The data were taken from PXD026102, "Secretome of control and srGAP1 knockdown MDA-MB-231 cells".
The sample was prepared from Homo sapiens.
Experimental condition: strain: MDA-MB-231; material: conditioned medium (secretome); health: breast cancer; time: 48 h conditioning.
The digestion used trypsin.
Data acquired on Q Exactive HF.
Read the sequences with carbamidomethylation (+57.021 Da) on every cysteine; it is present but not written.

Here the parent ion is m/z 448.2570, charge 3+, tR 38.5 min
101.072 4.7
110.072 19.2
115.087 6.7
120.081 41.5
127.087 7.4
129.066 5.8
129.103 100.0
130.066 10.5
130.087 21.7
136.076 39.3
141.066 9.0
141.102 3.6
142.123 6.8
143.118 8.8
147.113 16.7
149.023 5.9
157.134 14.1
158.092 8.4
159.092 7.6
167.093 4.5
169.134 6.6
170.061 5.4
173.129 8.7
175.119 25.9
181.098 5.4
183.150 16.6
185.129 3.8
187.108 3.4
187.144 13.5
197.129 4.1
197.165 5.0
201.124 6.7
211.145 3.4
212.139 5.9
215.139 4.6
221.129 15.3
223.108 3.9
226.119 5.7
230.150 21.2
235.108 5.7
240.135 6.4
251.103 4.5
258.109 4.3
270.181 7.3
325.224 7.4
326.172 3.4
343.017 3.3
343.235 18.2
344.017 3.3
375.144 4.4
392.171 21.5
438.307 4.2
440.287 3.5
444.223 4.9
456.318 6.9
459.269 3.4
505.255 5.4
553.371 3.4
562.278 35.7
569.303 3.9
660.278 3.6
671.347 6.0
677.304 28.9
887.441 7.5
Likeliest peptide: ITKIPLN[Deamidated]GLGCR (confidence 0.99)
Precursor error: +4.0 ppm | Intensity explained: 30% | Bond coverage: 9 of 11 | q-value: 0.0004 | From protein: Hepatocyte growth factor receptor (MET, P08581) | Residues: 510-521 | Observed mass: 1341.749 Da | Order not shown by the fragments: I1-T2, G10-C11
Peak annotations: 562.278 is y5; 677.304 is y6; 175.119 is y1; 392.171 is y3; 343.235 is b3; 187.144 is a2; 158.092 is y1-NH3; 887.441 is y8; 325.224 is b3-H2O; 456.318 is b4; 505.255 is y4; 444.223 is y8(2+); 215.139 is b2; 375.144 is y3-NH3; 438.307 is b4-H2O; 197.129 is b2-H2O; 660.278 is y6-NH3; 440.287 is internal TKIP; 326.172 is internal PLN[Deamidated]; 553.371 is b5